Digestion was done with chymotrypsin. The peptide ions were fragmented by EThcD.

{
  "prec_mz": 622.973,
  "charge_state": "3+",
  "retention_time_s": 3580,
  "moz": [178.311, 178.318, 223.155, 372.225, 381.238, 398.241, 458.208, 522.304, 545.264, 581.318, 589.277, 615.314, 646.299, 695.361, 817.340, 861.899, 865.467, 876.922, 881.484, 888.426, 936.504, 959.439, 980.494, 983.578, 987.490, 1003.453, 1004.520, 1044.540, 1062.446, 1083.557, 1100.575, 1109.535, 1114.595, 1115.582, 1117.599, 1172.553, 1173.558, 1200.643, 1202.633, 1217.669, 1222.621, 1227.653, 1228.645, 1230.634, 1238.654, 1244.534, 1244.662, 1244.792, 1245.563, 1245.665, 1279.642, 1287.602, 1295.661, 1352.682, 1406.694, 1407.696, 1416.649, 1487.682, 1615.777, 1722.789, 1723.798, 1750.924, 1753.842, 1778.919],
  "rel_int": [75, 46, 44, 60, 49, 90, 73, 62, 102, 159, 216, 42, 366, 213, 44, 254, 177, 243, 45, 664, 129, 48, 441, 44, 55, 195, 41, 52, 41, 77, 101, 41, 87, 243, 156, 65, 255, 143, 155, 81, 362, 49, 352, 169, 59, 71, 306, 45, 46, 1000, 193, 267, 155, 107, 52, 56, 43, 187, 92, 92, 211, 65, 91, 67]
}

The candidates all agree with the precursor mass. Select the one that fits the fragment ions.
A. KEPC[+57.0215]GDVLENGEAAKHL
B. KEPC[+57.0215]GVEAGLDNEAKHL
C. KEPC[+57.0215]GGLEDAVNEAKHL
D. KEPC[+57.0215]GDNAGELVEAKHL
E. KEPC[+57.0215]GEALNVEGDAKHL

Choose C, KEPC[+57.0215]GGLEDAVNEAKHL.

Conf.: confident
What each peak is: c3+ at 372.23 | z3+ at 381.24 | z5+ at 581.32 | c5+ at 589.28 | c6+ at 646.30 | z6+ at 695.36 | z16++ at 861.90 | z8+ at 865.47 | c16++ at 876.92 | y8+ at 881.48 | c8+ at 888.43 | z9+ at 980.49 | c9+ at 1003.45 | z10+ at 1109.54 | c11-H+ at 1172.55 | c11+ at 1173.56 | z11+ at 1222.62 | z12+ at 1279.64 | c12+ at 1287.60 | y12+ at 1295.66 | y13+ at 1352.68 | c13+ at 1416.65 | c14+ at 1487.68 | c15+ at 1615.78 | z16+ at 1722.79 | z16+H+ at 1723.80